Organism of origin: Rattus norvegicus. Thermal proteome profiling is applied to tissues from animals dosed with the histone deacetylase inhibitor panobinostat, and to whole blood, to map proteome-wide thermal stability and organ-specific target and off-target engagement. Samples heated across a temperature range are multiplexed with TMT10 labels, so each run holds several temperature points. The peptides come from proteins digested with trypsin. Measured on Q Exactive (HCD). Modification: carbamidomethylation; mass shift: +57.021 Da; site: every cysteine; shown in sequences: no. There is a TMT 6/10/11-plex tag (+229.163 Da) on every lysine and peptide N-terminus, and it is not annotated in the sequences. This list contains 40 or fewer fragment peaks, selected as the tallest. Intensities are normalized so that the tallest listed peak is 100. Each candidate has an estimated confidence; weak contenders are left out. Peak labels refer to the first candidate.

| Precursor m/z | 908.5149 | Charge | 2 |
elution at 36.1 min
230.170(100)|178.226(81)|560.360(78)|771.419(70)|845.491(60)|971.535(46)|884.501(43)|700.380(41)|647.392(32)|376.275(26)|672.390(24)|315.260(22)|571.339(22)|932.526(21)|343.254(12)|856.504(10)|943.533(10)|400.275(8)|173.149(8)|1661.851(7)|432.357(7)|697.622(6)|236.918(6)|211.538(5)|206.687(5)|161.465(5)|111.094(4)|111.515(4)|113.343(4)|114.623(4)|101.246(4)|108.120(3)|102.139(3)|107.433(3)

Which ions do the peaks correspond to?
230.170 = whole tag; 560.360 = y3; 771.419 = b6; 845.491 = y6; 971.535 = b8; 884.501 = b7; 700.380 = b5; 647.392 = y4; 376.275 = y1; 672.390 = a5; 315.260 = a1; 571.339 = b4; 932.526 = y7; 343.254 = b1; 856.504 = a7; 400.275 = b2

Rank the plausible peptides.
- LGGNEALSPTSPSK, 99%

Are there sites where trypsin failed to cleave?
Missed cleavages: none.